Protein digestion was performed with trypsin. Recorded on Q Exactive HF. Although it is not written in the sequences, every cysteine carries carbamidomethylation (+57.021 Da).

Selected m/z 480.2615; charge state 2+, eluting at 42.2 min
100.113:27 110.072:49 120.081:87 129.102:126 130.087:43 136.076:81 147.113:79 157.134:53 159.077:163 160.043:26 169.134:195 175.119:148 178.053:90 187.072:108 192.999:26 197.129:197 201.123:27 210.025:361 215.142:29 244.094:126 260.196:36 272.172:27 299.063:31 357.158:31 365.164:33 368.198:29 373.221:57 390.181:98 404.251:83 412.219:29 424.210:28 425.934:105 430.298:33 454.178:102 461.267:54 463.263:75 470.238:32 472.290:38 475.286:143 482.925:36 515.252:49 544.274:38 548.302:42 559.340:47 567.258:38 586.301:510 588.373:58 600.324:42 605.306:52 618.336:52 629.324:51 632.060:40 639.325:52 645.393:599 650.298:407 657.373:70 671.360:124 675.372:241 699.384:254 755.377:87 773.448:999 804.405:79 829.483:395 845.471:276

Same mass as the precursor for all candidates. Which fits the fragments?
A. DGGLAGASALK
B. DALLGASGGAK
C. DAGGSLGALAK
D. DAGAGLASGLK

D, DAGAGLASGLK. Matched ions (b and y): 2 for A, 3 for B, 4 for C and 9 for D.

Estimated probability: 99%
Fragment annotation: y1-H2O (129.102) | y1-NH3 (130.087) | y1 (147.113) | a2 (159.077) | b2 (187.072) | b3 (244.094) | y2 (260.196) | y4 (404.251) | y5 (475.286) | y6 (588.373) | y7 (645.393) | y9 (773.448)